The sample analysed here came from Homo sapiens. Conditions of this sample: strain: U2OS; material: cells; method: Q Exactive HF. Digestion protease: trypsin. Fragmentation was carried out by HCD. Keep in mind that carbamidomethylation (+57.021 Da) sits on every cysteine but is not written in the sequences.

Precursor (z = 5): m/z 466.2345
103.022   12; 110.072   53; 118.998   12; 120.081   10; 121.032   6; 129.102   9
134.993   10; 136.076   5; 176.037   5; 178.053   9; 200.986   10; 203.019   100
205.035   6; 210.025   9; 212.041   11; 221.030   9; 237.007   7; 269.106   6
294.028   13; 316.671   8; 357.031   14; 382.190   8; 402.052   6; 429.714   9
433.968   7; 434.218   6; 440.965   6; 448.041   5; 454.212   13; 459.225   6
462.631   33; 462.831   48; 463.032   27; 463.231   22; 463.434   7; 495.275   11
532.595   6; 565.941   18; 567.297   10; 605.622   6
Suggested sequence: HMLIHTSVRPYQCHICFK (90%)
Modifications: only the fixed ones; Theoretical neutral mass: 2326.1286 Da; Mass error: +3.2 ppm; Explained intensity: 50%; Stretches of unproven order: H1-M2, T6-H14, C16-K18
Marked peaks: H immonium (110.072), F immonium (120.081), y1-H2O (129.102), Y immonium (136.076), b2 (269.106), b5^2 (316.671), b3 (382.190), y3 (454.212), prec-H2O^5 (462.631), prec-NH3^5 (462.831), prec-NH3^5 M+1 (463.032), prec-NH3^5 M+2 (463.231), prec-NH3^5 M+3 (463.434), b4 (495.275), y13^3 (565.941), y4 (567.297)